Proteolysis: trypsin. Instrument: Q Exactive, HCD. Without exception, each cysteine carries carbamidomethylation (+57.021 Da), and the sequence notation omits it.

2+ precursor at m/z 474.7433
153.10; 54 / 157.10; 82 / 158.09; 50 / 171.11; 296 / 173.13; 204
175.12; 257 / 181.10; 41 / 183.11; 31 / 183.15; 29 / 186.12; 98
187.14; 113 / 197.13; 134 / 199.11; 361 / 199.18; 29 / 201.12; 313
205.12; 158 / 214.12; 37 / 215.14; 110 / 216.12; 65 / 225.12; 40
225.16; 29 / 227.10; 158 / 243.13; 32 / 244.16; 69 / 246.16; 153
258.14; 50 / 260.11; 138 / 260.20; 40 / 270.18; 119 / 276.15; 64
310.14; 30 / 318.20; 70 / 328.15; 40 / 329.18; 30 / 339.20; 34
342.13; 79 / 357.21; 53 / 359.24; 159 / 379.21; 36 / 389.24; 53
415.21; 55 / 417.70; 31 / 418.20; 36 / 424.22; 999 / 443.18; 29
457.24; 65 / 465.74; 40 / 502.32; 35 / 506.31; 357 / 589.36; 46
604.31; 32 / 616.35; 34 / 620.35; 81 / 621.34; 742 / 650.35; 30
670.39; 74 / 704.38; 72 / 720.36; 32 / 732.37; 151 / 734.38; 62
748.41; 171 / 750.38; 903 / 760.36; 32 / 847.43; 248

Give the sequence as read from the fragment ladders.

In neutral form, the 2+ precursor at m/z 474.7433 has a mass of 947.472 Da.

With water plus a proton (19.018) as the starting point, the y ladder from the C-terminus reads:
y1 175.12: +156.10 = R
y2 246.16: +71.04 = A
y3 359.24: +113.08 = L/I
y4 506.31: +147.07 = F
y5 621.34: +115.03 = D
y6 750.38: +129.04 = E
y7 847.43: +97.05 = P
What remains between the final y ion and the whole peptide (MH+)? 101.05 = T

b ladder, starting at 1.007 for a proton, read from the N-terminus:
b2 199.11: +198.10 = possibly P + T (order not shown)
b3 328.15: +129.04 = E
b4 443.18: +115.03 = D

The match is the peptide TPEDFIAR. Its calculated mass is 947.471 Da. The mass differences alone cannot distinguish L from I.

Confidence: high
Identified fragments: {"158.09": "y1-NH3", "171.11": "a2", "175.12": "y1", "181.10": "b2-H2O", "199.11": "b2", "227.10": "internal PE", "246.16": "y2", "310.14": "b3-H2O", "328.15": "b3", "342.13": "internal PED", "359.24": "y3", "415.21": "y7-H2O 2+", "424.22": "y7 2+", "443.18": "b4", "465.74": "precursor-H2O 2+", "506.31": "y4", "604.31": "y5-NH3", "621.34": "y5", "732.37": "y6-H2O", "750.38": "y6", "847.43": "y7"}